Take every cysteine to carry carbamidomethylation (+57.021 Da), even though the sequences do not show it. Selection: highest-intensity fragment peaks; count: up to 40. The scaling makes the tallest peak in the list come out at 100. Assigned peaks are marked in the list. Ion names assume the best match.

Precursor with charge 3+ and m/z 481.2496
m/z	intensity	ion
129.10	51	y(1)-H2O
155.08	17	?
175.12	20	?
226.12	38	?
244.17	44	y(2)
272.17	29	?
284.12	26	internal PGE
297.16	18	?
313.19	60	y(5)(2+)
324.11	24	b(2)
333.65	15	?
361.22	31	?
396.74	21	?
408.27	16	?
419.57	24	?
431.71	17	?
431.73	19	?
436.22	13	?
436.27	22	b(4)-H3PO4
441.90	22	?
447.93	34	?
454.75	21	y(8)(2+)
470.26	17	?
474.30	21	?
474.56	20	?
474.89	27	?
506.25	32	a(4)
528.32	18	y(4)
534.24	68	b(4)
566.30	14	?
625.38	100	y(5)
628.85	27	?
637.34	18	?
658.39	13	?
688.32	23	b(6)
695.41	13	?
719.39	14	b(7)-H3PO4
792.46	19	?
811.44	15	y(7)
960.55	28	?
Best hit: RS(+79.97)PLPGEPQRPK
Confidence: 0.99
Modifications: phosphorylation on S2
Molecular formula: C59H101N20O20P
Monoisotopic mass: 1440.7239 Da
Error: +2.2 ppm
Protein match: DNA fragmentation factor subunit alpha (Dffa, O54786)

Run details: Species of origin: Mus musculus. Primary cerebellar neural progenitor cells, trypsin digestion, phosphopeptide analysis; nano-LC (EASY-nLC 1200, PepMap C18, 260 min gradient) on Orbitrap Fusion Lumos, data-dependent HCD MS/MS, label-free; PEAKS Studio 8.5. The sample: material: cerebellar neural progenitor cells (primary culture); extract: phosphopeptides. Proteins were cut into peptides with trypsin.